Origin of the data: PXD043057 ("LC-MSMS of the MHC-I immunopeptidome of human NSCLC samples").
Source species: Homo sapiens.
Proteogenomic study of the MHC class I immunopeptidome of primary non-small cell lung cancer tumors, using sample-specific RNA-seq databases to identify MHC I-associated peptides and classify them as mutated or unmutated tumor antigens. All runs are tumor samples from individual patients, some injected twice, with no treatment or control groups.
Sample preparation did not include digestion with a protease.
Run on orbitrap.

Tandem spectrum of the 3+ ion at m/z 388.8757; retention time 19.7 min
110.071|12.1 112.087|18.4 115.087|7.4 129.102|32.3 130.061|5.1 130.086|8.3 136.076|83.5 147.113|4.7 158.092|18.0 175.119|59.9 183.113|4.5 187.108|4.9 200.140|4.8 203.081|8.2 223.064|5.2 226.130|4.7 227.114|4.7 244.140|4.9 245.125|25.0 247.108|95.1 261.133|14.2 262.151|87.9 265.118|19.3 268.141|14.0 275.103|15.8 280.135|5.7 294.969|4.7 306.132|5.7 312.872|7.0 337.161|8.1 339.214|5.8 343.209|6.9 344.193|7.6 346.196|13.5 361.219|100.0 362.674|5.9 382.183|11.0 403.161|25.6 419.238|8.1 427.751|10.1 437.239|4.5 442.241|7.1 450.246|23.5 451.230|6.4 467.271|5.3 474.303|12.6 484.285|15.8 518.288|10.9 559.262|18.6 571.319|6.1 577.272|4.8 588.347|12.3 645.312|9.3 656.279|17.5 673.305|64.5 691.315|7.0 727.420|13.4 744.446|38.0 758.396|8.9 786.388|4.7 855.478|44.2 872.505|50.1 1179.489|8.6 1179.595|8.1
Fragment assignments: 175.119 y1, 262.151 y2, 361.219 y3, 474.303 y4, 588.347 y5, 744.446 y6, 872.505 y7, 518.288 y8^2, 577.272 b4, 691.315 b5, 158.092 y1-17, 244.140 y2-18, 245.125 y2-17, 343.209 y3-18, 344.193 y3-17, 571.319 y5-17, 727.420 y6-17, 855.478 y7-17, 427.751 y7-18^2, 275.103 b2-18, 403.161 b3-18, 559.262 b4-18, 280.135 b4-18^2, 673.305 b5-18, 786.388 b6-18, 265.118 a2, 187.108 internal-VS, 112.087 imm R-17, 136.076 imm Y
Sequences that fit:
- EYQRNIVSR (99%)
Modified residues: none
Elemental formula: C49H81N17O16
Monoisotopic mass: 1163.6047 Da
Precursor error: +0.5 ppm
Precursor neutral mass: 1163.605 Da
Stretches of unproven order: none